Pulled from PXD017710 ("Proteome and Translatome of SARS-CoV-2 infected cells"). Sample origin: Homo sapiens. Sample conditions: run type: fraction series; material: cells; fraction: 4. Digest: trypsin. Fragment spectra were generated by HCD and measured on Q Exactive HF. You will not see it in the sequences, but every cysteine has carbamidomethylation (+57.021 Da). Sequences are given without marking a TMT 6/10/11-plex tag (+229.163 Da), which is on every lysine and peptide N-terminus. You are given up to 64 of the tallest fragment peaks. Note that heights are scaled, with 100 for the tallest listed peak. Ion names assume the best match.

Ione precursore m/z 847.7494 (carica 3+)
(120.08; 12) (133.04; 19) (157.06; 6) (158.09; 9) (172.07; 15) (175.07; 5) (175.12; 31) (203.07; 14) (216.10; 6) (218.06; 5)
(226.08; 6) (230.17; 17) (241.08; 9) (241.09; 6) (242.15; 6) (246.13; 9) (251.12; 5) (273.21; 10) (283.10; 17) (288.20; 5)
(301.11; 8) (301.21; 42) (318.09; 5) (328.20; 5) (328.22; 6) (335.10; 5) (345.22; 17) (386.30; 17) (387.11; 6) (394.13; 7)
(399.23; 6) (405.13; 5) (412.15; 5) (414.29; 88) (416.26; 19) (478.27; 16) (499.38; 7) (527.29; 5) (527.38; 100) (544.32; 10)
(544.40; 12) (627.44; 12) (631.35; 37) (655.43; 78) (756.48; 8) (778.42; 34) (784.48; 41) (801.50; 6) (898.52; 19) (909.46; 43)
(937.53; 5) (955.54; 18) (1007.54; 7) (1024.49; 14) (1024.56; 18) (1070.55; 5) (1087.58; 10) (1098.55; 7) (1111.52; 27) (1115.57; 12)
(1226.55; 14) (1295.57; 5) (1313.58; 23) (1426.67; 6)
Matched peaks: y1 +R 175.12, y2 +L 288.20, y3 +G 345.22, y4 +A 416.26, y5 +Q 544.32, y6 +S 631.35, y7 +F 778.42, y8 +M 909.46, y9 +D 1024.49, y10 +S 1111.52, y11 +D 1226.55, y12 +S 1313.58, y13 +L 1426.67, b1 +A 301.21, b2 +I 414.29, b3 +L 527.38, b4 +Q 655.43, b5 +E 784.48, b6 +N 898.52, b7 +G 955.54, b8 +C 1115.57, y1-NH3 158.09, y3-NH3 328.20, y4-NH3 399.23, y5-NH3 527.29, y12-H2O 1295.57, b7-H2O 937.53, b8-NH3 1098.55, a1 273.21, a2 386.30, a3 499.38, a4 627.44, a5 756.48, a8 1087.58, internal NG 172.07, internal SD-CO 175.07, internal SD 203.07, internal SQ 216.10, internal GC 218.06, internal LQ 242.15, internal ENG-H2O 283.10, internal ENG 301.11, internal DSD 318.09, internal SDSD 405.13, imm(F) 120.08, imm(C(cam)) 133.04, tag ion 230.17
Possible identities: {"AILQENGCLSDSDMFSQAGLR": "very strong"}
PTMs: only the fixed ones; Formula: C103[13C]4H174N29[15N]O37S2; Calculated monoisotopic mass: 2540.2202 Da; Precursor error: +2.4 ppm; Intensity explained: 87%; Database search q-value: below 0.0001; Taxon: Homo sapiens; Measured neutral mass: 2540.226 Da